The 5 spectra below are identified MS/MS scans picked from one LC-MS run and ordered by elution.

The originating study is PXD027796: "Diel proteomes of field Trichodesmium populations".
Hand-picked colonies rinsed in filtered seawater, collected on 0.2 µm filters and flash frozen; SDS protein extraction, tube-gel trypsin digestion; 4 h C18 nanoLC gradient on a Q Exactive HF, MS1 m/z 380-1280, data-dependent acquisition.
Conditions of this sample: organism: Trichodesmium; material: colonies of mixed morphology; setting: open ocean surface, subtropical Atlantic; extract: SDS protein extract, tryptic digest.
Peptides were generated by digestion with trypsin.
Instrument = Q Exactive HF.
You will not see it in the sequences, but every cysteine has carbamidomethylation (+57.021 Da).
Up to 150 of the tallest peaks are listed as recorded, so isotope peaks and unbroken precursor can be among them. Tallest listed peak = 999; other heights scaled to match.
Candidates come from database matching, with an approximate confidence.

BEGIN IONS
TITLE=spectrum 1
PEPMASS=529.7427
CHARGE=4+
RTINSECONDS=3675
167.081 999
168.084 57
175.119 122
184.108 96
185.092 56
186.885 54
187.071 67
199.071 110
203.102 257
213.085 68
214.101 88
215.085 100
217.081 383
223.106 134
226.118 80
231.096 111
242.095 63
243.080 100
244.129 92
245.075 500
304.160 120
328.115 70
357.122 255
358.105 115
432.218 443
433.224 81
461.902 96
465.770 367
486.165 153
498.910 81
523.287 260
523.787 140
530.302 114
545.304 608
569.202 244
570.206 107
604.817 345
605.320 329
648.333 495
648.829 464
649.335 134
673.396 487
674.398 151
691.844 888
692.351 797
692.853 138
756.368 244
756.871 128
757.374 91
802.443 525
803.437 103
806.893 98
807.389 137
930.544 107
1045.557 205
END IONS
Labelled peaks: 175.119 y1 | 304.160 y2 | 432.218 y3 | 545.304 y4 | 673.396 y5 | 802.443 y6 | 930.544 y7 | 465.770 y7++ | 1045.557 y8 | 523.287 y8++ | 604.817 y9++ | 648.333 y10++ | 691.844 y11++ | 242.095 b2-H2O | 243.080 b2-NH3 | 199.071 internal-TD-H2O | 203.102 internal-ET-CO | 213.085 internal-ET-H2O | 217.081 internal-TD | 231.096 internal-ET | 244.129 internal-DK | 433.224 y3 13C | 523.787 y8++ 13C | 605.320 y9++ 13C | 674.398 y5 13C | 692.351 y11++ 13C | 692.853 y11++ 13C2
Peptide: QMEETDSSYDKEKLQER
Probability correct: 99%
Explained intensity: 62%

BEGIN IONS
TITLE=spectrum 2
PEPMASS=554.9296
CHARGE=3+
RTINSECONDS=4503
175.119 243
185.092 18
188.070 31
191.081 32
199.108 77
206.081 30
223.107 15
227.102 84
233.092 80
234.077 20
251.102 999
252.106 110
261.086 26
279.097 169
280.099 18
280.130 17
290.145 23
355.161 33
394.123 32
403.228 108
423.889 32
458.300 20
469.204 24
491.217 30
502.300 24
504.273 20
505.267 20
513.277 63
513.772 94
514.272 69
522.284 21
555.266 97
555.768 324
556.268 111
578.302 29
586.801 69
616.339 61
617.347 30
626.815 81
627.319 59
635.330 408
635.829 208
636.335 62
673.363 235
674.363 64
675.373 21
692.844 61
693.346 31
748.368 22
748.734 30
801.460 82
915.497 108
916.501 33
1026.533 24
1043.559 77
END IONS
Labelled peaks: 175.119 y1 | 290.145 y2 | 403.228 y3 | 502.300 y4 | 616.339 y5 | 673.363 y6 | 801.460 y7 | 915.497 y8 | 1043.559 y9 | 522.284 y9++ | 586.801 y10++ | 635.330 y11++ | 423.889 y11+++ | 692.844 y12++ | 279.097 b2 | 394.123 b3 | 1026.533 y9-NH3 | 513.277 y9-H2O++ | 513.772 y9-NH3++ | 626.815 y11-NH3++ | 261.086 b2-H2O | 251.102 a2 | 199.108 internal-PE-CO | 227.102 internal-PE | 355.161 internal-PEQ | 469.204 internal-PEQN | 252.106 a2 13C | 280.099 b2 13C | 514.272 y9-NH3++ 13C | 617.347 y5 13C | 627.319 y11-NH3++ 13C | 635.829 y11++ 13C | 636.335 y11++ 13C2 | 674.363 y6 13C | 693.346 y12++ 13C | 916.501 y8 13C
Peptide: DYDPEQNKGNVLDR
Probability correct: 99%
Explained intensity: 80%

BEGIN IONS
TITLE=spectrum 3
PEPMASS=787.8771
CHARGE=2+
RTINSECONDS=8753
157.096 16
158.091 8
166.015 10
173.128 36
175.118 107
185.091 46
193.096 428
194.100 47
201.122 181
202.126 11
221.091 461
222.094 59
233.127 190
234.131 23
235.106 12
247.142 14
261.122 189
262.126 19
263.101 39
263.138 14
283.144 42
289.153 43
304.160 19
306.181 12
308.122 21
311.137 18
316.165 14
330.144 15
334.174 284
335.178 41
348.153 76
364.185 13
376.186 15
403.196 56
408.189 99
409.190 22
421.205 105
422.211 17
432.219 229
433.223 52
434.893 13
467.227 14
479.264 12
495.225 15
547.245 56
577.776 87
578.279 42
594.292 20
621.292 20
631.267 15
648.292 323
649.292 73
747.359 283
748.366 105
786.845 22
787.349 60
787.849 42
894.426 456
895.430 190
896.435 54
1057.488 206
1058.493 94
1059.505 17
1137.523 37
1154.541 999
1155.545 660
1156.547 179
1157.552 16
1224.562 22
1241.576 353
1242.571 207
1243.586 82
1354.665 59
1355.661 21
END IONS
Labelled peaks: 175.118 y1 | 304.160 y2 | 432.219 y3 | 547.245 y4 | 648.292 y5 | 747.359 y6 | 894.426 y7 | 1057.488 y8 | 1154.541 y9 | 577.776 y9++ | 1241.576 y10 | 621.292 y10++ | 1354.665 y11 | 221.091 b2 | 334.174 b3 | 421.205 b4 | 158.091 y1-NH3 | 631.267 y5-NH3 | 1137.523 y9-NH3 | 316.165 b3-H2O | 403.196 b4-H2O | 193.096 a2 | 306.181 a3 | 157.096 internal-SP-CO | 173.128 internal-LS-CO | 185.091 internal-SP | 201.122 internal-LS | 233.127 internal-PY-CO | 247.142 internal-FV | 261.122 internal-PY | 283.144 internal-YF-CO | 311.137 internal-YF | 330.144 internal-SPY-H2O | 348.153 internal-SPY | 364.185 internal-YLS | 408.189 internal-PYF | 495.225 internal-SPYF | 194.100 a2 13C | 202.126 internal-LS 13C | 222.094 b2 13C | 234.131 internal-PY-CO 13C | 262.126 internal-PY 13C | 335.178 b3 13C | 409.190 internal-PYF 13C | 422.211 b4 13C | 433.223 y3 13C | 578.279 y9++ 13C | 649.292 y5 13C | 748.366 y6 13C | 895.430 y7 13C | 896.435 y7 13C2 | 1058.493 y8 13C | 1059.505 y8 13C2 | 1155.545 y9 13C | 1156.547 y9 13C2 | 1157.552 y9 13C3 | 1242.571 y10 13C | 1243.586 y10 13C2 | 1355.661 y11 13C
Peptide: GYLSPYFVTDQER
Probability correct: 99%
Explained intensity: 95%

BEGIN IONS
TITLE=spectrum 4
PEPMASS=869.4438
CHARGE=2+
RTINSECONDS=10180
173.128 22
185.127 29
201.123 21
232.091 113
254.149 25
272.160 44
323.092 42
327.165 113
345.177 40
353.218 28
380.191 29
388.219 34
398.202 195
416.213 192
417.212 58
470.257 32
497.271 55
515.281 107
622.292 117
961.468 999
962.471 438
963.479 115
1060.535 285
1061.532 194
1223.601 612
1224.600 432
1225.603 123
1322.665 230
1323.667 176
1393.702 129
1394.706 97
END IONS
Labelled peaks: 622.292 y6 | 961.468 y9 | 1060.535 y10 | 1223.601 y11 | 1322.665 y12 | 1393.702 y13 | 232.091 b3 | 345.177 b4 | 416.213 b5 | 515.281 b6 | 327.165 b4-H2O | 398.202 b5-H2O | 497.271 b6-H2O | 388.219 a5 | 173.128 internal-SL-CO | 185.127 internal-LA | 201.123 internal-SL | 254.149 internal-SLA-H2O | 272.160 internal-SLA | 417.212 b5 13C | 962.471 y9 13C | 963.479 y9 13C2 | 1061.532 y10 13C | 1224.600 y11 13C | 1225.603 y11 13C2 | 1323.667 y12 13C | 1394.706 y13 13C
Peptide: SGSLAVYVPLEGGFEGR
Probability correct: 90%
Explained intensity: 97%

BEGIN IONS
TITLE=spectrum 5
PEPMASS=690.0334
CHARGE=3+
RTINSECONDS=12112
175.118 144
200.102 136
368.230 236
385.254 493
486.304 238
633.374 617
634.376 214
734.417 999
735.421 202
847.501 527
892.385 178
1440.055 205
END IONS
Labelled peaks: 175.118 y1 | 385.254 y3 | 486.304 y4 | 633.374 y5 | 734.417 y6 | 847.501 y7 | 368.230 y3-NH3 | 892.385 b9-NH3 | 200.102 internal-AQ | 634.376 y5 13C | 735.421 y6 13C
Peptide: GLFNGDYAALAQLTFTPIR
Probability correct: 90%
Explained intensity: 95%